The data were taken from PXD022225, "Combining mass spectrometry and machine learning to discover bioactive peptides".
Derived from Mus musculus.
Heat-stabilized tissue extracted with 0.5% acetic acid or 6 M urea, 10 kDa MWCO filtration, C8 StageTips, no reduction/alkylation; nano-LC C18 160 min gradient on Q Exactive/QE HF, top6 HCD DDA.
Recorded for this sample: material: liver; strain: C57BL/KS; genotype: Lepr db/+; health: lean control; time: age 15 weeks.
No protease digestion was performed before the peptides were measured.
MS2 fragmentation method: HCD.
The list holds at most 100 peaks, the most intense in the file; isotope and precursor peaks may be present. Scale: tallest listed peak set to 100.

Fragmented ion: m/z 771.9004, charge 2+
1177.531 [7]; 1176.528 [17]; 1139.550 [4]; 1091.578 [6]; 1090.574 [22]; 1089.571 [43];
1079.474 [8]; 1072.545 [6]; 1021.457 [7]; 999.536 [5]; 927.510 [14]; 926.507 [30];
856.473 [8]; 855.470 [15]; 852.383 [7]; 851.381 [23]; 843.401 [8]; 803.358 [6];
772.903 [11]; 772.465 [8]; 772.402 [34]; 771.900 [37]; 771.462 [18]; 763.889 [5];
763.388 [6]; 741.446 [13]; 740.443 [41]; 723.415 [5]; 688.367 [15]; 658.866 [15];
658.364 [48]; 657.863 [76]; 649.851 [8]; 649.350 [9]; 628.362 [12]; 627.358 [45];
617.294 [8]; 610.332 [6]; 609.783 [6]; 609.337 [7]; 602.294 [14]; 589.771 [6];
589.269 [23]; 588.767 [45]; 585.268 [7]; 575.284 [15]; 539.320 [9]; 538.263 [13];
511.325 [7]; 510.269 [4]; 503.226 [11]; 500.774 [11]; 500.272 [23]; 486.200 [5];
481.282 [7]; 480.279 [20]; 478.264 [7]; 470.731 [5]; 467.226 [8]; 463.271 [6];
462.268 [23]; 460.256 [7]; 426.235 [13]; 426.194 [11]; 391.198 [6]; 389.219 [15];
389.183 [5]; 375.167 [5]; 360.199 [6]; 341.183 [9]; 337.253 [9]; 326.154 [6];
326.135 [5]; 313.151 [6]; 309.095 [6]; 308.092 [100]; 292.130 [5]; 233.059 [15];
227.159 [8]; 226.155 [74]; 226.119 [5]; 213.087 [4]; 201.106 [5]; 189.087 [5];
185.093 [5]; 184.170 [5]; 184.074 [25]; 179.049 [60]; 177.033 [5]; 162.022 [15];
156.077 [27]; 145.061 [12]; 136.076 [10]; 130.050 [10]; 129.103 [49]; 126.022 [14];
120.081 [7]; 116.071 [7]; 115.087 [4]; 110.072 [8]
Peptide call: (ac)-ADPKYADLPGIARN (0.99)
PTMs: acetylation on the N-terminus | Formula: C68H107N19O22 | Monoisotopic mass: 1541.7838 Da | Mass error: +1.6 ppm | Matched intensity: 40% | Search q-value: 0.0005 | Protein: Dynactin subunit 2 (Dctn2, Q99KJ8) | Protein positions: 2-15 | Protein's organism: Mus musculus | Observed mass: 1541.786 Da
Peak assignments: y3 360.199, y6 627.358, y7 740.443, y8 855.470, y9 926.507, y10 1089.571, y11++ 609.337, y12++ 657.863, b3 326.135, b5 617.294, b7 803.358, y6-NH3 610.332, y7-NH3 723.415, y10-NH3 1072.545, y12-NH3++ 649.350, p-NH3++ 763.388, p++ 771.900, internal DPK 341.183, internal PKY 389.219, internal PKYA 460.256, internal PKYAD 575.284, internal PKYADL 688.367, immonium Y 136.076, y6 iso1 628.362, y12-NH3++ iso1 649.851, y12++ iso1 658.364, y12++ iso2 658.866, y7 iso1 741.446, p-NH3++ iso1 763.889, p++ iso1 772.402, p++ iso2 772.903, y8 iso1 856.473, y9 iso1 927.510, y10 iso1 1090.574, y10 iso2 1091.578